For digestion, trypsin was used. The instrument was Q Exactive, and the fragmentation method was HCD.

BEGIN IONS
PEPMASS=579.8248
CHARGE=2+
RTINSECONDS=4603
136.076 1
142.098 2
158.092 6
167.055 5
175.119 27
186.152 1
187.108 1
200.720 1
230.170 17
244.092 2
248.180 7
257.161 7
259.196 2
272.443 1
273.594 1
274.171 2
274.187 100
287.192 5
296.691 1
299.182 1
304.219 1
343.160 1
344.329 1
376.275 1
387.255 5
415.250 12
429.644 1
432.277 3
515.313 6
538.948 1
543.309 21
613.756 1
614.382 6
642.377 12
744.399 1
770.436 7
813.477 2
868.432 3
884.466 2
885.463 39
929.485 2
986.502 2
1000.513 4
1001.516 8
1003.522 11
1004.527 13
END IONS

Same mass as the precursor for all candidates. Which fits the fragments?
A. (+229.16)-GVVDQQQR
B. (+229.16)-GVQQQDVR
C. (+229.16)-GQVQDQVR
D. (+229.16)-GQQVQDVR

The answer is (+229.16)-GQQVQDVR, option D. Count the b and y ions that match: 2 for A, 6 for B, 7 for C and 9 for D.

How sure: 99%
Assignments: 158.09 (y1-NH3), 175.12 (y1), 230.17 (intact tag), 244.09 (int(QD)), 257.16 (y2-NH3), 259.20 (a1), 274.19 (y2), 287.19 (b1), 343.16 (int(VQD)), 387.26 (a2), 415.25 (b2), 515.31 (a3), 543.31 (b3), 614.38 (a4), 642.38 (b4), 744.40 (y6), 770.44 (b5), 868.43 (b6-NH3), 885.46 (b6)